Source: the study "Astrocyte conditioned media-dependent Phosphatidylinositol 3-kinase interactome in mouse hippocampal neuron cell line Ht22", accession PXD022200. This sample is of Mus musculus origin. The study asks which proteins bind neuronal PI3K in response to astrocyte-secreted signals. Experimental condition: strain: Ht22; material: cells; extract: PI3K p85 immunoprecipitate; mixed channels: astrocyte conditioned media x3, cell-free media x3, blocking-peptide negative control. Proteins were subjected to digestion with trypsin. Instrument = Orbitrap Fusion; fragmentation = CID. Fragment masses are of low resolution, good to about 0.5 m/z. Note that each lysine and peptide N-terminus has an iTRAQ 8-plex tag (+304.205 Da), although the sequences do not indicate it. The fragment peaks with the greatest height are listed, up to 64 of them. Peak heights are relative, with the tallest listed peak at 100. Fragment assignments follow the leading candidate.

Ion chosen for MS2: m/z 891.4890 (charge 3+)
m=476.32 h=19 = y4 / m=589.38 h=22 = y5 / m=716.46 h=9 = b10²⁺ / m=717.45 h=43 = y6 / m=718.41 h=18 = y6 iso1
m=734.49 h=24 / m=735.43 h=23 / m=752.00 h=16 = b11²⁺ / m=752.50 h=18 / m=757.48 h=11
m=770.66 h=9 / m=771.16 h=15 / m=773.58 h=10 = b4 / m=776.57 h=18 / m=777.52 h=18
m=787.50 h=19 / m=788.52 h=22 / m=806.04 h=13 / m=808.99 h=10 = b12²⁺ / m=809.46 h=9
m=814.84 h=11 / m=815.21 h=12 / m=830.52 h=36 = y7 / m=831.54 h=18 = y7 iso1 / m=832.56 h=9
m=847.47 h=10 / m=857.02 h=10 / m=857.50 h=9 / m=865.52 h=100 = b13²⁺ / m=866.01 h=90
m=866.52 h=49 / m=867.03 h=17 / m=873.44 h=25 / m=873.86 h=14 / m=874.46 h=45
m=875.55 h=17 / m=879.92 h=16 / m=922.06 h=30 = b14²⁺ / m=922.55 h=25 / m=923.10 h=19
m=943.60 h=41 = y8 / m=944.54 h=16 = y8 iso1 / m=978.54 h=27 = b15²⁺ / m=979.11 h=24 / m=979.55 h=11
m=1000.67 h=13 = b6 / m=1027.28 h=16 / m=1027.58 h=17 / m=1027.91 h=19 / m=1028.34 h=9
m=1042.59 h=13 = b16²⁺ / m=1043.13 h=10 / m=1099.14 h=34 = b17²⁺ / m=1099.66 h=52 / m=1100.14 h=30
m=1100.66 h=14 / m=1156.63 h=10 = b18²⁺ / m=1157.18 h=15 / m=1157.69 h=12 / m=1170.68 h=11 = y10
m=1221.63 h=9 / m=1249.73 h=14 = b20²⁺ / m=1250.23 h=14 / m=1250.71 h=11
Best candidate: NQILNLTTDNANILLQIDN(deam)AR [0.75] / NQILNLTTDNANILLQ(deam)IDNAR [0.05]
Positional isomers that this scan does not fully resolve.
Precursor neutral mass: 2671.445 Da